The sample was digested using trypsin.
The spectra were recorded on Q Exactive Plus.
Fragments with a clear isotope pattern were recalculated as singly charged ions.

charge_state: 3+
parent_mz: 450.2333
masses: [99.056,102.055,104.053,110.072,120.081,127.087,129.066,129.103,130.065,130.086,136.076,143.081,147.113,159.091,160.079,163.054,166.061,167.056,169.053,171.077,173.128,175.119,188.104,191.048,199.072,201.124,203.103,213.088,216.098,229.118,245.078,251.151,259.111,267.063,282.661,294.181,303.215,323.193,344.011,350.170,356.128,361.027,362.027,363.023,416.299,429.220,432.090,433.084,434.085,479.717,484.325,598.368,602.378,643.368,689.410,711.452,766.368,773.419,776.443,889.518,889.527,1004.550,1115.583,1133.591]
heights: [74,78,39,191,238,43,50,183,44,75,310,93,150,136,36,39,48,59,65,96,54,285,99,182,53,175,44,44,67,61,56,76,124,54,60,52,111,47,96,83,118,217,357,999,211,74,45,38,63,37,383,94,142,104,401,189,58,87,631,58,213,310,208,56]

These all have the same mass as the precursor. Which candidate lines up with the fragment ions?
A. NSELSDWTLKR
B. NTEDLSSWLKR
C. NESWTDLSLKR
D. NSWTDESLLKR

B, namely NTEDLSSWLKR. Matching the b and y ions to the spectrum gives 3 for A, 10 for B, 3 for C and 3 for D.

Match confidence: 99%
Fragment ions:
  776.443 y6
  689.410 y5
  1004.550 y8
  175.119 y1
  889.527 y7
  416.299 y3
  1115.583 y9-H2O
  602.378 y4
  159.091 immonium W
  303.215 y2
  188.104 a2
  102.055 immonium E
  216.098 b2
  1133.591 y9
  199.072 b2-NH3